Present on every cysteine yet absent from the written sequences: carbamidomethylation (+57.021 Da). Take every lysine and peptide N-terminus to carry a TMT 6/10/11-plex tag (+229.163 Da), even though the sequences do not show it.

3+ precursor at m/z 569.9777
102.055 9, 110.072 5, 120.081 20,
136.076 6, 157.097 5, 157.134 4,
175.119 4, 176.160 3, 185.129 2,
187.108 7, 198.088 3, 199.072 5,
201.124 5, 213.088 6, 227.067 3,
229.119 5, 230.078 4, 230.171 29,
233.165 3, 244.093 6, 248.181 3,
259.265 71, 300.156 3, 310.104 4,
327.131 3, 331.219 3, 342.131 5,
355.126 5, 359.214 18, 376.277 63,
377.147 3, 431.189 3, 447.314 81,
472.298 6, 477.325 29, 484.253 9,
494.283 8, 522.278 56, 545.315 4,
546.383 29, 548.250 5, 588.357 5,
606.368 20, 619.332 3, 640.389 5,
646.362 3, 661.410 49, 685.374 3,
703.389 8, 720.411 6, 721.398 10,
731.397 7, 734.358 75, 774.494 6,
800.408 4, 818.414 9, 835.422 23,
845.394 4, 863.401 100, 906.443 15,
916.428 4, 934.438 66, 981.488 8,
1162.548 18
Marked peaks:
376.277,y1 +K
447.314,y2 +A
546.383,y3 +V
661.410,y4 +D
774.494,y5 +I
359.214,b1 +E
522.278,b2 +Y
619.332,b3 +P
734.358,b4 +D
863.401,b5 +E
934.438,b6 +A
1162.548,b8 +ID
845.394,b5-18
916.428,b6-18
331.219,a1
494.283,a2
906.443,a6
157.134,internal AI-28
185.129,internal AI
201.124,internal ID-28
213.088,internal PD
229.119,internal ID
300.156,internal AID
342.131,internal PDE
102.055,imm(E)
136.076,imm(Y)
230.171,cleaved tag
Leading candidate: EYPDEAIDVAK [very high, 99%]
Chemical formula: C71[13C]8H124N14[15N]2O25 | Calculated monoisotopic mass: 1706.9133 Da | Error: -1.2 ppm | Intensity explained: 67% | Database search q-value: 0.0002 | Protein match: General stress protein 14 (ywrO, P80871) | Residues: 39-49 | Species: Bacillus subtilis

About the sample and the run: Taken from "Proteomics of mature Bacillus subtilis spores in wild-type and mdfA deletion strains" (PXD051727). Sample source (organism): Bacillus subtilis PY79. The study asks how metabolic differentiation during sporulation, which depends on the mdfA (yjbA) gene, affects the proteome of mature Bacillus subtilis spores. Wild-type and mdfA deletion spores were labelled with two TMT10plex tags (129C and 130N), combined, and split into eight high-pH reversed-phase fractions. The peptides come from proteins digested with trypsin. Data acquired on Orbitrap Fusion.